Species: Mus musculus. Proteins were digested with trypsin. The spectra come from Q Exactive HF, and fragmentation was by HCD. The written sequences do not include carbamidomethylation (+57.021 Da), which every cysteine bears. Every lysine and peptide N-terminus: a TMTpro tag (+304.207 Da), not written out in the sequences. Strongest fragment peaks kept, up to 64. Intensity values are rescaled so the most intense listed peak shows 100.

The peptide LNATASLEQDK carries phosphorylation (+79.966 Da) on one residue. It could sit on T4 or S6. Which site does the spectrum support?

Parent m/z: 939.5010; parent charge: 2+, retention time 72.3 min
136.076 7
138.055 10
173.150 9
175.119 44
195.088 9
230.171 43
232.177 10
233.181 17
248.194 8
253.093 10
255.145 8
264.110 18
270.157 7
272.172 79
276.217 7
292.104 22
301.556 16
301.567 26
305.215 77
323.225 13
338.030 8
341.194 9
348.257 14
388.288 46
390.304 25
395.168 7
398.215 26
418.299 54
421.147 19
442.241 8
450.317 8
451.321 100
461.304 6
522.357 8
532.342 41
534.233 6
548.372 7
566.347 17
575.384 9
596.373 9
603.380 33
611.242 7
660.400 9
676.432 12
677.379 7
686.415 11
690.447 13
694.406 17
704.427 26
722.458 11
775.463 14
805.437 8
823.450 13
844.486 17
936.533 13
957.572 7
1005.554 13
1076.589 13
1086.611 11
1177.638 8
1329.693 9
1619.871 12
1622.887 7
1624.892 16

With the modification at S6, the peptide reads LNATAS[+79.9663]LEQDK. It is S6, and not T4, that fits b(4)+ at 704.427 and b(5)+ at 775.463.

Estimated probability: 0.99
Peak assignments:
305.215 → whole tag
390.304 → a(1)+
418.299 → b(1)+
451.321 → y(1)+
532.342 → b(2)+
566.347 → y(2)+
575.384 → a(3)+
603.380 → b(3)+
676.432 → a(4)+
677.379 → y(3)-NH3+
686.415 → b(4)-H2O+
694.406 → y(3)+
704.427 → b(4)+
775.463 → b(5)+
805.437 → y(4)-H2O+
823.450 → y(4)+
844.486 → b(6)-H3PO4+
936.533 → y(5)+
957.572 → b(7)-H3PO4+
1005.554 → y(6)-H3PO4+
1076.589 → y(7)-H3PO4+
1086.611 → b(8)-H3PO4+
1177.638 → y(8)-H3PO4+
1329.693 → b(10)-H3PO4+